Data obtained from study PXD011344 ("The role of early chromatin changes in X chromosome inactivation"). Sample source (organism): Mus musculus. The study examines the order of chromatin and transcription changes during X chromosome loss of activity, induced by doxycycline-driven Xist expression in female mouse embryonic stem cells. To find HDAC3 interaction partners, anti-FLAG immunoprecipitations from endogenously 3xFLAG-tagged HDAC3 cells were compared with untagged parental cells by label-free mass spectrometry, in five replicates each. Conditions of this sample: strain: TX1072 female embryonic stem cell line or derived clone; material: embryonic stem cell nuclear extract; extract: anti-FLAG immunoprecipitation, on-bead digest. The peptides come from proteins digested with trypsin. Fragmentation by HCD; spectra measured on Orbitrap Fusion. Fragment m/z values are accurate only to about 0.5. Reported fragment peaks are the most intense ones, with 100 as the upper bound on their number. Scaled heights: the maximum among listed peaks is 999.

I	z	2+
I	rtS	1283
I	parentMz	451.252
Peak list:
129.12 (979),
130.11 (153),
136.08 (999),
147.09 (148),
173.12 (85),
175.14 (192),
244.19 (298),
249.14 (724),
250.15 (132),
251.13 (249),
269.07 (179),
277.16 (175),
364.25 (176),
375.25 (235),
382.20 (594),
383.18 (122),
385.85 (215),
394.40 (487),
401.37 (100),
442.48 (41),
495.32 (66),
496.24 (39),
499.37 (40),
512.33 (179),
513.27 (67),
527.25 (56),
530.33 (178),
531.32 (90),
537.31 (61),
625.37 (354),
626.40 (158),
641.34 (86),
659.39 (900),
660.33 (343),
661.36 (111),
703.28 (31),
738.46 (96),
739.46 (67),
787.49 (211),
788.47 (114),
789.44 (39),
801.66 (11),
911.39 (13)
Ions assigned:
- y1, 147.09
- y2, 244.19
- y3, 375.25
- y4, 512.33
- y5, 625.37
- y6, 738.46
- b2, 277.16
- b4, 527.25
- y1-H2O, 129.12
- y4-NH3, 495.32
- a2, 249.14
- a4, 499.37
- parent-H2O++, 442.48
- y4 iso1, 513.27
- y5 iso1, 626.40
Putative IDs:
#1 YIIHMPK | 99%
Formula: C43H68N10O9S | Monoisotopic mass: 900.4891 Da | Explained intensity: 38% | Bond coverage: 6 of 6 | Precursor neutral mass: 900.489 Da